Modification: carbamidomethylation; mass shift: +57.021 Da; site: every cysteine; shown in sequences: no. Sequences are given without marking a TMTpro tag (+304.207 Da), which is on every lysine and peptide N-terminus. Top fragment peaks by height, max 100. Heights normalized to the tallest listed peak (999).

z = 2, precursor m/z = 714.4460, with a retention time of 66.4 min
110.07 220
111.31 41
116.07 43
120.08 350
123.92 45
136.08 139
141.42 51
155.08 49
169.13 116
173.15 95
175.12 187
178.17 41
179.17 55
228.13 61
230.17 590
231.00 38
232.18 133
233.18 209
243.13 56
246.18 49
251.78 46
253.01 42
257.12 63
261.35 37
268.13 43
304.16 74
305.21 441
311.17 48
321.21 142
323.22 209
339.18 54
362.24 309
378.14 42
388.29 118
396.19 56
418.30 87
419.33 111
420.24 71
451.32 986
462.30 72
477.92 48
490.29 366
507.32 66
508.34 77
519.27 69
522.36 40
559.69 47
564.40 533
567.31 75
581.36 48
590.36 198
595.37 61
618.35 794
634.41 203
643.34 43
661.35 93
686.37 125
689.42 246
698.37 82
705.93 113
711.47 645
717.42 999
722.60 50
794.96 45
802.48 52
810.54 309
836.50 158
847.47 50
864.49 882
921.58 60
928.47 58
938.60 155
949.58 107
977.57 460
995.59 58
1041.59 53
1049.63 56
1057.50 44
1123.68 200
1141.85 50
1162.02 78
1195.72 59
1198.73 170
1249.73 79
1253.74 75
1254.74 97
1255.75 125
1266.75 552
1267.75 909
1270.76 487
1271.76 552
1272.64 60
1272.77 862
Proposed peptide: GQQVFLK (0.99)
Formula: C54[13C]14H112N12[15N]4O16; Calculated mass: 1426.8793 Da; Intensity explained: 48%; Bond coverage: 6 of 6; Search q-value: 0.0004; Order taken from the database: none
Annotation: 120.08 is Imm-F | 228.13 is int QV | 257.12 is int QQ | 305.21 is intact tag | 362.24 is b1 | 451.32 is y1 | 462.30 is a2 | 490.29 is b2 | 564.40 is y2 | 590.36 is a3 | 618.35 is b3 | 689.42 is a4 | 705.93 is p-NH3(2+) | 711.47 is y3 | 717.42 is b4 | 810.54 is y4 | 836.50 is a5 | 847.47 is b5-NH3 | 864.49 is b5 | 921.58 is y5-NH3 | 938.60 is y5 | 949.58 is a6 | 977.57 is b6 | 1049.63 is y6-NH3

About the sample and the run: The sample comes from Homo sapiens. The digest was prepared with trypsin. Instrument: Orbitrap Exploris 480, HCD.